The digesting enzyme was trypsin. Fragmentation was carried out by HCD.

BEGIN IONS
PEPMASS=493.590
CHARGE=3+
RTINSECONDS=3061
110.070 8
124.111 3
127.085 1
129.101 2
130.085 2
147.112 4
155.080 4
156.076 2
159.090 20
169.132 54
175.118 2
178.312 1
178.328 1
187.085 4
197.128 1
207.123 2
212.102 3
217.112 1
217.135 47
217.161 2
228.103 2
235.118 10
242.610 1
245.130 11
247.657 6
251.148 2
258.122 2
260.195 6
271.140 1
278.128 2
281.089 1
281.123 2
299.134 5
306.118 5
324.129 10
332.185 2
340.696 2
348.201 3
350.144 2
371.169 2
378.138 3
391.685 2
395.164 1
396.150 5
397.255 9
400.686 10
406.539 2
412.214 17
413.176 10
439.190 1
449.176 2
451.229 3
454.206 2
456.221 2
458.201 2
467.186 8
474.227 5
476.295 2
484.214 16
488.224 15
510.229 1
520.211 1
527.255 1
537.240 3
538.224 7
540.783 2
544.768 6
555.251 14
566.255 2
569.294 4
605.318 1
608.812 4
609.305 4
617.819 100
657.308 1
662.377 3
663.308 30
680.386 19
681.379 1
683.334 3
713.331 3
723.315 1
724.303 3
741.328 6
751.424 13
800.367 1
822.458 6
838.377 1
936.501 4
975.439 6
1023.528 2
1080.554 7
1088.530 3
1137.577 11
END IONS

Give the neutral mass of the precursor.
Mass (neutral) 1477.748 Da, computed as (m/z − 1.00728) × 3.

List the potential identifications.
LMPGGSNAAWPHIK
Assignment confidence: 0.99

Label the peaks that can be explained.
110.070: immonium H, 127.085: PG-28 internal, 129.101: y1-18, 130.085: y1-17, 147.112: y1, 155.080: PG internal, 159.090: immonium W, 207.123: PH-28 internal, 212.102: PGG internal, 217.135: a2, 235.118: PH internal, 245.130: b2, 247.657: y4^2, 251.148: HI internal, 258.122: AW internal, 260.195: y2, 299.134: PGGS internal, 332.185: y5-17^2, 340.696: y5^2, 348.201: PHI internal, 397.255: y3, 412.214: y12^3, 413.176: PGGSN internal, 456.221: b5, 476.295: y4-18, 484.214: PGGSNA internal, 540.783: y10^2, 569.294: y11^2, 608.812: y12-18^2, 609.305: y12-17^2, 617.819: y12^2, 657.308: b7, 680.386: y5, 683.334: y13^2, 751.424: y6, 822.458: y7, 936.501: y8, 1023.528: y9, 1080.554: y10, 1137.577: y11